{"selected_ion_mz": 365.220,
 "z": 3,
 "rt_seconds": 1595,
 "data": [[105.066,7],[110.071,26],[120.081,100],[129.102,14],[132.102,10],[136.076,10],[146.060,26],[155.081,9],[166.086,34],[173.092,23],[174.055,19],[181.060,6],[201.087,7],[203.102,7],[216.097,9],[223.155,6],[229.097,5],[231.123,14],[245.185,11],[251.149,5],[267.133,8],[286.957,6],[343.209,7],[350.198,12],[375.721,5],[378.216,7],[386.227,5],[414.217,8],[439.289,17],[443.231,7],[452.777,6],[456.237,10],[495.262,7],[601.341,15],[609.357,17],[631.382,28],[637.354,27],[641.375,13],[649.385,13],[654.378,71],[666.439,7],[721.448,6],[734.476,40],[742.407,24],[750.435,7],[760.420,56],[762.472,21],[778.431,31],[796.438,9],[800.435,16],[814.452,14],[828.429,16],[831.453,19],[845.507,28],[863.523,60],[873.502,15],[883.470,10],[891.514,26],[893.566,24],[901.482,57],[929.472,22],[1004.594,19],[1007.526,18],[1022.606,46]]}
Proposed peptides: {"AENIRKHIL": "very likely"}
Molecular formula: C48H84N16O13
Intensity explained: 16%
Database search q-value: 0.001
From protein: Zinc finger protein 407 (ZNF407, Q9C0G0)
Neutral mass: 1092.638 Da
Residues the ladder does not order: N3-I4, R5-H7
Fragment matches:
- 110.071: Imm-H
- 132.102: y1
- 173.092: a2
- 201.087: b2
- 245.185: y2
- 666.439: y5
- 831.453: b7-H2O
- 893.566: y7
- 1004.594: y8-H2O
- 1022.606: y8

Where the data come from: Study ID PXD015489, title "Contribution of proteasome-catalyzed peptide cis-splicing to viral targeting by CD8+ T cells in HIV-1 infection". The sample analysed here came from Homo sapiens. Experimental condition: strain: C8166; material: T cell line cells; treatment: uninfected; extract: HLA class I-bound peptides (W6/32 immunoprecipitation). No protease was used to prepare these peptides. Which instrument? Orbitrap Fusion Lumos.